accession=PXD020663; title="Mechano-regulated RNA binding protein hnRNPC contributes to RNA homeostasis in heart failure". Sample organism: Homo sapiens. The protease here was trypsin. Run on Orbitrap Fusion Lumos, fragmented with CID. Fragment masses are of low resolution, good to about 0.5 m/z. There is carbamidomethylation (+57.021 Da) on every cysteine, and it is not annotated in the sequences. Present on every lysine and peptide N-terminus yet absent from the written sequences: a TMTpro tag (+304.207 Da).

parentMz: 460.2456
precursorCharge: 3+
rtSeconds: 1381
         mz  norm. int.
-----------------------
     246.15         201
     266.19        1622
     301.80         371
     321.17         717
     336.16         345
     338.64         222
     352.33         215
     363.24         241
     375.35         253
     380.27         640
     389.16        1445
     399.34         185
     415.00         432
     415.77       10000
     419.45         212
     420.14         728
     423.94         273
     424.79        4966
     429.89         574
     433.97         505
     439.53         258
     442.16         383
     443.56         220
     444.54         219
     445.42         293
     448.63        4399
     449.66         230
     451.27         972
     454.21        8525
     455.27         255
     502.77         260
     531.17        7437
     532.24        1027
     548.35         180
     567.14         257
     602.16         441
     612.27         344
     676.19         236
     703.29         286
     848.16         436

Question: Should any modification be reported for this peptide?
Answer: Nope.

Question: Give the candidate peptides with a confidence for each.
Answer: EGGQTAPASTR 99%

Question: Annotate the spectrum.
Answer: 531.17 -> y5, 266.19 -> y5^2, 602.16 -> y6, 703.29 -> y7, 676.19 -> b4, 389.16 -> b5^2, 848.16 -> b6, 424.79 -> b6^2, 415.77 -> b6-H2O^2 or y8^2, 454.21 -> parent-H2O^3, 532.24 -> y5 iso1